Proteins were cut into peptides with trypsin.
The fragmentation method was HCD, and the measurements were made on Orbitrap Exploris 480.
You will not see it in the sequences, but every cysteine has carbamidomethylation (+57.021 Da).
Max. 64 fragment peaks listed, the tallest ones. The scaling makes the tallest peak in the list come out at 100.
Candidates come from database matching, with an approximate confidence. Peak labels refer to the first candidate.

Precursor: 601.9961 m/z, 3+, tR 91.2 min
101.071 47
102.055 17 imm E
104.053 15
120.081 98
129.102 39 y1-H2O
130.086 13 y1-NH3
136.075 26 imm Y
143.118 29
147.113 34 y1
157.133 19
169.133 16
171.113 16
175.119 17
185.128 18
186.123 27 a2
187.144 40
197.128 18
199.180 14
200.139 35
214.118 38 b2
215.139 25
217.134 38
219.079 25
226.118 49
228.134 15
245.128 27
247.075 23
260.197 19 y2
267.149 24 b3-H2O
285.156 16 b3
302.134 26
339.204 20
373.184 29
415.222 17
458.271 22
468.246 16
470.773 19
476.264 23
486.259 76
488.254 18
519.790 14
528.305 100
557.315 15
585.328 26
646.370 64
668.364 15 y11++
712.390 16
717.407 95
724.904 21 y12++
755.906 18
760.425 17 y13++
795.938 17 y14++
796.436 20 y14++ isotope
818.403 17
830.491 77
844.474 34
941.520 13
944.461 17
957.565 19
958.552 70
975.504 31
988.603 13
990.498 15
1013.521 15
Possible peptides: {"VNAALENEEIIKGYIK": "90%"}
Monoisotopic mass: 1802.9778 Da | Bonds covered: 6 of 15 | Observed mass: 1802.966 Da | Order taken from the database: V1-N2, E6-Y14
Another precursor seems to contribute: FPQLAGIMIGR (2+), giving y1 175.119, b2 245.128, b3 373.184, y4 476.264, y6 646.370, y7 717.407, y8 830.491, y9 958.552